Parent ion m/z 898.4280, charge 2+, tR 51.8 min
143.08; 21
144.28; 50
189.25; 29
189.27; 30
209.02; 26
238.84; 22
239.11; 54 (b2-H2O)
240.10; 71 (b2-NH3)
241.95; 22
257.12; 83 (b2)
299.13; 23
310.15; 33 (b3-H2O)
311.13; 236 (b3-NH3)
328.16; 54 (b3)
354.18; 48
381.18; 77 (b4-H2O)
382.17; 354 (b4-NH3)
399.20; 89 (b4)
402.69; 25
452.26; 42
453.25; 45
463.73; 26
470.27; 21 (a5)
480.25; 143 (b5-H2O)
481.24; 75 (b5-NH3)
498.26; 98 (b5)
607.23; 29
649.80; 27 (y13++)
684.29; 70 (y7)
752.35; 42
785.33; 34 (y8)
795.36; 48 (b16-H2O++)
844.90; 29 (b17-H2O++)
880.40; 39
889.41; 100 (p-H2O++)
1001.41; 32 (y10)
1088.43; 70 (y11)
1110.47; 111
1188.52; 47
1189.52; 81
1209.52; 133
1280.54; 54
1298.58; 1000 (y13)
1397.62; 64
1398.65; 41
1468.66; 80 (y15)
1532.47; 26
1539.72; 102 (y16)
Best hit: QQAAVPLSSETHGGEDVA, fairly confident, 90%
PTMs: none
Calculated monoisotopic mass: 1794.8384 Da
Precursor mass error: +1.7 ppm
Bond coverage: 8 of 17
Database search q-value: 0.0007
Neutral mass: 1794.841 Da
Residues the ladder does not order: P6-L7, S9-E10, H12-A18

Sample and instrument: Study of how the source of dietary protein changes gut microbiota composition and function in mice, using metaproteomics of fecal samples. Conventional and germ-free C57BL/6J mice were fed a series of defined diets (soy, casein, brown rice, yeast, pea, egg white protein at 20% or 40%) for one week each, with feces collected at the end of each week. Conditions of this sample: strain: C57BL/6J; material: feces; treatment: 20% casein protein diet. The proteins underwent trypsin digestion. Fragmentation by HCD; spectra measured on Q Exactive HF.